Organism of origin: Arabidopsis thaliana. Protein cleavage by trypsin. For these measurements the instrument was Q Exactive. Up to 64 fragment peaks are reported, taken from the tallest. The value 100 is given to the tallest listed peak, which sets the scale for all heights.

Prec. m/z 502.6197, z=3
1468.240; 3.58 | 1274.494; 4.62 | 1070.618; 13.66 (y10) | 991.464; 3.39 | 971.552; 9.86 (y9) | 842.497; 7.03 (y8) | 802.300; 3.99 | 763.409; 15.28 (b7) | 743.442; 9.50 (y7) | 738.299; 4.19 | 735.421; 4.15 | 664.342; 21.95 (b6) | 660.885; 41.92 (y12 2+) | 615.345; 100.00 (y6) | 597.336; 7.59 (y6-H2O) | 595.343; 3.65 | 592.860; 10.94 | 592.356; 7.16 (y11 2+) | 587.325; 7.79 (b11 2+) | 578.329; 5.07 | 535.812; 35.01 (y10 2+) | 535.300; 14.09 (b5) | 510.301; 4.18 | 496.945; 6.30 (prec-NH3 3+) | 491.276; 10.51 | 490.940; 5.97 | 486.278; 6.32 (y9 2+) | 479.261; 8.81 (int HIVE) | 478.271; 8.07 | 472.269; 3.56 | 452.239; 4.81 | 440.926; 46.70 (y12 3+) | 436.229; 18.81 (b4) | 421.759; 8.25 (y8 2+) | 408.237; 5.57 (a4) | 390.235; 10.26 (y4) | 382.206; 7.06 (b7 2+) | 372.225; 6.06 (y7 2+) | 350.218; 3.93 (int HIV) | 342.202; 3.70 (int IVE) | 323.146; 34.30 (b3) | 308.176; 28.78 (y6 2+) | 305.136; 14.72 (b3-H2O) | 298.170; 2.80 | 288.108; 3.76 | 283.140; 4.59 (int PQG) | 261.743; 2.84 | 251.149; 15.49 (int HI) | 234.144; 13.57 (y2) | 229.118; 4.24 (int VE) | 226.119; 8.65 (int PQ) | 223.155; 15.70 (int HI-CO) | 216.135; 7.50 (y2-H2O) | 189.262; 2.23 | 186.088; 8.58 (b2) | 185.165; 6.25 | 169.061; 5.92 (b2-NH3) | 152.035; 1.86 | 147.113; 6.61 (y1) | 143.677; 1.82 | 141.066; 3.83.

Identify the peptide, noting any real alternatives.
GQHIVEVKPQGVSK
Confidence: 99%